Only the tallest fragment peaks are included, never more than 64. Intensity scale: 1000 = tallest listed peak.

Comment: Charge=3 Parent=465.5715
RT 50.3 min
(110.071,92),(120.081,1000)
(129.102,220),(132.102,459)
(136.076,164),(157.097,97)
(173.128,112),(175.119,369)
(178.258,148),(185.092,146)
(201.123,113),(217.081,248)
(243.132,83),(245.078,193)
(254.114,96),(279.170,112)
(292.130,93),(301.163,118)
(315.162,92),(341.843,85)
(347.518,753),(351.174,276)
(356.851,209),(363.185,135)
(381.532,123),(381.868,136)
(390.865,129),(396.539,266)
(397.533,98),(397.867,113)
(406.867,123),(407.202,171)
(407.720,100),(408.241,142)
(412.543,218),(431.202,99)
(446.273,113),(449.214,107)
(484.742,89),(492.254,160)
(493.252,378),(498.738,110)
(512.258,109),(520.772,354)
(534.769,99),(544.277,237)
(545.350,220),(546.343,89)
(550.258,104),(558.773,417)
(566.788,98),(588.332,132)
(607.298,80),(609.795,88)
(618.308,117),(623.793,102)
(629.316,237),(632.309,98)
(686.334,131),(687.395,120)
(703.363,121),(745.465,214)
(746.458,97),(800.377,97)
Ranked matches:
1) TRFSHGKGNMFL - 0.99
Modifications: none | Chemical formula: C62H95N19O16S | Calculated monoisotopic mass: 1393.6925 Da | Precursor error: +0.1 ppm | Backbone bonds with an ion: 7 of 11 | Observed mass: 1393.693 Da
Peak annotations: 110.071 immonium H, 120.081 immonium F, 132.102 y1, 279.170 y2, 315.162 b5²⁺, 407.720 b7²⁺, 484.742 b9-NH3²⁺, 492.254 b4, 493.252 b9²⁺, 550.258 b10-NH3²⁺, 558.773 b10²⁺, 623.793 b11-NH3²⁺, 629.316 b5, 632.309 b11²⁺, 686.334 b6

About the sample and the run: Source organism: Homo sapiens. Conditions of this sample: clinical group: acute myeloid leukemia; extract: HLA-bound peptides (immunoprecipitation). The peptides were measured without protease digestion. For these spectra the fragmentation method was HCD.